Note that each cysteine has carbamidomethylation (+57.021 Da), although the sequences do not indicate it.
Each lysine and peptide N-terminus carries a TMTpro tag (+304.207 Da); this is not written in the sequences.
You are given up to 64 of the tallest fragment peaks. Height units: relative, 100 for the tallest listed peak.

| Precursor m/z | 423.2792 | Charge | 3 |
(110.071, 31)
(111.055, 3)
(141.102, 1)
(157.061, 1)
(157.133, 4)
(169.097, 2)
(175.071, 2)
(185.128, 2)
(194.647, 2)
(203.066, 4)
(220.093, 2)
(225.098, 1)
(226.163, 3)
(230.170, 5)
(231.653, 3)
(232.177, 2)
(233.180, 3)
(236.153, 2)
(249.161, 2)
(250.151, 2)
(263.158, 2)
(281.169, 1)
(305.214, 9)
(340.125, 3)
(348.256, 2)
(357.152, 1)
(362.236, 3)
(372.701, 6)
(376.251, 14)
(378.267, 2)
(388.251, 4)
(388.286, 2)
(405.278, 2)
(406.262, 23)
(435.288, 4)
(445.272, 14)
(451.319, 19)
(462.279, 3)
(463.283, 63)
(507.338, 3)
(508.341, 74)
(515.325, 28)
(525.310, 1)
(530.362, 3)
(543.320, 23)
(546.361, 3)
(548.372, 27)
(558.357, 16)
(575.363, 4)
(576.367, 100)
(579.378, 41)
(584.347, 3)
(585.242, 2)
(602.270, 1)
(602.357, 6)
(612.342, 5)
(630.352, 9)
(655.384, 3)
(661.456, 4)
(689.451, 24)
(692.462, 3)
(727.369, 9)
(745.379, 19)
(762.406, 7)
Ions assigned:
157.133 → int. LA-CO
185.128 → int. LA
226.163 → y(1)++
305.214 → whole tag
348.256 → a(1)+
376.251 → b(1)+
435.288 → a(2)+
445.272 → b(2)-H2O+
451.319 → y(1)+
463.283 → b(2)+
508.341 → y(2)+
548.372 → a(3)+
558.357 → b(3)-H2O+
576.367 → b(3)+
579.378 → y(3)+
661.456 → a(4)+
689.451 → b(4)+
692.462 → y(4)+
Assignment: ASLLAGK (98%)
Modifications: only the fixed ones | Chemical formula: C45[13C]14H104N10[15N]4O15 | Monoisotopic mass: 1266.8157 Da | Precursor mass error: +0.1 ppm | Share of listed intensity explained: 63% | Residues the ladder does not order: none

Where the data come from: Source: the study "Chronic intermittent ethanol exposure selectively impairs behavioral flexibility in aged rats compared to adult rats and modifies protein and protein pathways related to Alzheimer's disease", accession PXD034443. Taxonomy: Rattus norvegicus. Proteins were digested with trypsin. Note that the instrument was Q Exactive HF.